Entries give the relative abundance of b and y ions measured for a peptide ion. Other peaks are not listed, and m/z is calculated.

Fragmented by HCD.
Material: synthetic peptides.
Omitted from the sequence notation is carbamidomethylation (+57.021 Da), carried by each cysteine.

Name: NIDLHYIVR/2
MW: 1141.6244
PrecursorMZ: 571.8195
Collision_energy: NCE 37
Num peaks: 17
175.119 380 y1
228.134 410 b2
274.187 140 y2
343.161 360 b3
344.200 529 y5++
387.271 280 y3
400.742 130 y6++
456.245 20 b4
458.256 150 y7++
514.798 70 y8++
550.335 969 y4
593.304 50 b5
687.394 759 y5
756.367 30 b6
800.478 470 y6
915.505 999 y7
1028.589 30 y8

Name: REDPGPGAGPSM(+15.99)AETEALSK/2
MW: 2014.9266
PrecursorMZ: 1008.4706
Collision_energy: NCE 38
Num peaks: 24
147.113 80 y1
234.145 350 y2
286.151 60 b2
347.229 120 y3
401.178 999 b3
418.266 130 y4
511.239 30 b11++
547.309 30 y5
555.252 110 b5
584.756 30 b12++
620.275 50 b13++
648.356 50 y6
684.796 40 b14++
709.326 60 b7
735.320 40 b15++
777.399 10 y7
780.363 250 b8
799.841 10 b16++
837.385 180 b9
848.436 30 y8
1021.470 60 b11
1168.505 30 b12
1239.542 20 b13
1368.585 30 b14

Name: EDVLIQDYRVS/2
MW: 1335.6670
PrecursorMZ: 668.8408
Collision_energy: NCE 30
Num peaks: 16
106.050 10 y1
205.118 20 y2
245.077 549 b2
344.145 689 b3
361.219 70 y3
384.188 20 y6++
440.730 30 y7++
457.229 270 b4
524.283 460 y4
570.313 50 b5
639.310 290 y5
767.368 999 y6
880.452 799 y7
993.536 390 y8
1092.605 60 y9
1132.563 20 b9

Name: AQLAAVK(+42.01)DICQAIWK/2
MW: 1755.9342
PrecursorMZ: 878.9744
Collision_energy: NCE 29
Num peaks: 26
147.113 110 y1
200.103 989 b2
313.187 689 b3
333.192 490 y2
384.224 350 b4
446.276 130 y3
455.261 340 b5
517.313 170 y4
554.330 210 b6
602.313 70 y9++
645.372 100 y5
651.847 60 y10++
724.435 70 b7
779.427 60 y13++
805.403 370 y6
839.462 30 b8
918.487 240 y7
952.546 80 b9
1033.514 669 y8
1112.577 70 b10
1203.619 999 y9
1302.688 609 y10
1311.673 80 b12
1373.725 699 y11
1444.762 360 y12
1557.846 150 y13

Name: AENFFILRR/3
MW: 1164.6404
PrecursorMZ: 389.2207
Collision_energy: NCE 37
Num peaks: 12
175.119 999 y1
201.087 250 b2
222.656 30 y3++
279.198 230 y4++
331.220 50 y2
352.732 230 y5++
426.266 280 y6++
444.304 100 y3
483.288 350 y7++
547.809 120 y8++
557.388 130 y4
704.457 130 y5

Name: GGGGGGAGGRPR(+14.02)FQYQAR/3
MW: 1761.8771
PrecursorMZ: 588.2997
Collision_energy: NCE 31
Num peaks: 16
115.050 373 b2
172.072 403 b3
175.119 676 y1
229.093 373 b4
286.115 121 b5
476.247 101 b12++
537.278 101 y4
540.291 837 y8++
646.852 101 y10++
675.363 121 y11++
684.317 283 b10
695.342 91 b15++
739.392 111 y13++
767.903 283 y14++
794.890 999 b17++
812.405 91 y6

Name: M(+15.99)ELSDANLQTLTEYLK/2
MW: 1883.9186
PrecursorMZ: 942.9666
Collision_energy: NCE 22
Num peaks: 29
147.113 230 y1
260.197 240 y2
277.085 799 b2
390.169 999 b3
423.260 370 y3
477.201 300 b4
552.303 240 y4
592.228 360 b5
653.350 539 y5
663.265 280 b6
748.386 60 y13++
766.435 270 y6
777.308 200 b7
804.928 350 y14++
867.482 699 y7
890.392 360 b8
995.541 759 y8
1018.451 200 b9
1108.625 430 y9
1119.499 100 b10
1222.668 649 y10
1232.583 210 b11
1293.705 450 y11
1333.630 80 b12
1408.732 460 y12
1462.673 90 b13
1495.764 969 y13
1608.848 350 y14
1738.820 60 b15

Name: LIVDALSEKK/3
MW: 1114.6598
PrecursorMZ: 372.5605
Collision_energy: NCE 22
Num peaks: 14
147.113 20 y1
227.175 140 b2
275.208 60 y2
338.205 80 y6++
395.719 110 y7++
404.250 10 y3
445.253 999 y8++
491.282 160 y4
501.795 270 y9++
512.308 30 b5
604.366 70 y5
675.404 150 y6
790.430 210 y7
889.499 20 y8